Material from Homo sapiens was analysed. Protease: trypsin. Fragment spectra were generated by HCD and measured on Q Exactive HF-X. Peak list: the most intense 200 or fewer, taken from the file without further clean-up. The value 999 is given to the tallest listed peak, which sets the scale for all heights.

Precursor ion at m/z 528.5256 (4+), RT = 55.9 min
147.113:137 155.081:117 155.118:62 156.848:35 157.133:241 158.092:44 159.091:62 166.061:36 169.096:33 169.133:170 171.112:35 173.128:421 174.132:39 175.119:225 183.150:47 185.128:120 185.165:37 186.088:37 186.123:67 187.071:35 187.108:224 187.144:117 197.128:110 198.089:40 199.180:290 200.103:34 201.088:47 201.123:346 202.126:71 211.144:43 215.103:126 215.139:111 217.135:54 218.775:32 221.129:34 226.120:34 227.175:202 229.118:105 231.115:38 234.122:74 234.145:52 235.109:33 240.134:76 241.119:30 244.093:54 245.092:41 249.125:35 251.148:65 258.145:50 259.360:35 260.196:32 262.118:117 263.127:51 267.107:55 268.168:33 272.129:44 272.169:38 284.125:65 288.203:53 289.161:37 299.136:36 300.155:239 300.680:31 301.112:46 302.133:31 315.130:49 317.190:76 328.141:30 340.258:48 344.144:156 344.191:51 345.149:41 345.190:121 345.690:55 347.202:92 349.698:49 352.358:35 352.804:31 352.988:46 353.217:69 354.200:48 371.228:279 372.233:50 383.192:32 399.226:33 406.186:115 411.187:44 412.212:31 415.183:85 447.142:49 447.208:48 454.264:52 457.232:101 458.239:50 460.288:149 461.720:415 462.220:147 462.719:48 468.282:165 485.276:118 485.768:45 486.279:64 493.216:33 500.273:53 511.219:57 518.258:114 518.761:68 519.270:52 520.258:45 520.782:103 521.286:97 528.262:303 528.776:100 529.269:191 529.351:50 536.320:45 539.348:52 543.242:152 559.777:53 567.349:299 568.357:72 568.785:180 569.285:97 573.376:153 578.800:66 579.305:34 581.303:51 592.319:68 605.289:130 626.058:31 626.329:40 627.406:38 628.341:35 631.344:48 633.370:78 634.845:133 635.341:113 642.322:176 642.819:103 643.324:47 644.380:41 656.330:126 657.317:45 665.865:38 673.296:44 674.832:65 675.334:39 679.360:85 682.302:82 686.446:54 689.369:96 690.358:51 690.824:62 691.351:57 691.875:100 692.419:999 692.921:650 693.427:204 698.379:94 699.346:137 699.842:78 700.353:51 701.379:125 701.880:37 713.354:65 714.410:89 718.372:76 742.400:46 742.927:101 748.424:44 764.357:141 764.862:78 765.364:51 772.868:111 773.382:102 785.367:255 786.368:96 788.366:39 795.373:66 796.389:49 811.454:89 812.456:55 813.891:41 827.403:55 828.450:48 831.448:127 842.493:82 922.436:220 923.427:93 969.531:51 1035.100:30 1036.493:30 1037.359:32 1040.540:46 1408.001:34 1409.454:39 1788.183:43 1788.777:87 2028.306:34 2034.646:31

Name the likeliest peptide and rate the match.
{"KEIPVFNFTIHEIHCQR": 0.99}

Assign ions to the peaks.
175.12 [y1] | 406.19 [y3] | 543.24 [y4] | 272.13 [y4 2+] | 656.33 [y5] | 785.37 [y6] | 922.44 [y7] | 461.72 [y7 2+] | 518.26 [y8 2+] | 568.79 [y9 2+] | 642.32 [y10 2+] | 699.35 [y11 2+] | 772.87 [y12 2+] | 258.15 [b2] | 371.23 [b3] | 468.28 [b4] | 567.35 [b5] | 714.41 [b6] | 828.45 [b7] | 158.09 [y1-NH3] | 559.78 [y9-H2O 2+] | 690.82 [y11-NH3 2+] | 764.36 [y12-NH3 2+] | 813.89 [y13-NH3 2+] | 240.13 [b2-H2O] | 241.12 [b2-NH3] | 353.22 [b3-H2O] | 354.20 [b3-NH3] | 458.24 [int(PVFN)] | 372.23 [b3 M+1] | 462.22 [y7 2+ M+1] | 462.72 [y7 2+ M+2] | 518.76 [y8 2+ M+1] | 568.36 [b5 M+1] | 569.29 [y9 2+ M+1] | 642.82 [y10 2+ M+1] | 643.32 [y10 2+ M+2] | 699.84 [y11 2+ M+1] | 764.86 [y12-NH3 2+ M+1] | 765.36 [y12-NH3 2+ M+2] | 786.37 [y6 M+1]

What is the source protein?
TRAF-type zinc finger domain-containing protein 1 (TRAFD1, O14545), residues 18 to 34.

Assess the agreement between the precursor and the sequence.
The calculated m/z equals 528.5268; accordingly, the error equals -2.3 ppm.

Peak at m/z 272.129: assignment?
That's y4 2+ at m/z 272.129, in other words the last 4 residues (HCQR), charge 2+.